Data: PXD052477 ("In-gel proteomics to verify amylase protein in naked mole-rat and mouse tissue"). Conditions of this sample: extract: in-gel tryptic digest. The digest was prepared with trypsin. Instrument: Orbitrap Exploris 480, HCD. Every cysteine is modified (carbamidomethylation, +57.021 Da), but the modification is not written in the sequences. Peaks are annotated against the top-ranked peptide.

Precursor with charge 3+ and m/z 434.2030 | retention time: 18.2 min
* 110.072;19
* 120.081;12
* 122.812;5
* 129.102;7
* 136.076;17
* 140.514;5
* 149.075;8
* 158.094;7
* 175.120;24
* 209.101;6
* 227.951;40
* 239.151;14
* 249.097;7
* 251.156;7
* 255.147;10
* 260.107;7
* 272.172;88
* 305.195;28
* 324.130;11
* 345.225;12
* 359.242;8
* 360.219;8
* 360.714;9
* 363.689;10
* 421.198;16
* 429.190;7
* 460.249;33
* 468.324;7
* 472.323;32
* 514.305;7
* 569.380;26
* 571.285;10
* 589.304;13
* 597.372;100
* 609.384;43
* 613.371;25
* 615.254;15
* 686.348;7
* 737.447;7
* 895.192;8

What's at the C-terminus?
The residue is arginine (R).

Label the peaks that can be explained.
| m/z | ion |
|---|---|
| 175.120 | y1 +R |
| 345.225 | y3 +AV |
| 460.249 | y4 +D |
| 686.348 | y6 +PE |
| 429.190 | b3 +YQH |
| 615.254 | b5 +AD |
| 158.094 | y1-17 |
| 571.285 | y5-18 |
| 324.130 | internal HAD |
| 110.072 | immonium H |
| 136.076 | immonium Y |

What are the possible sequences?
YQHADPEDAVR, firm, 99%
Apparently also in the isolation window: MQHLIAR [z=2] - b2 260.107, y3 359.242, y4 472.323, y5 609.384, y6 737.447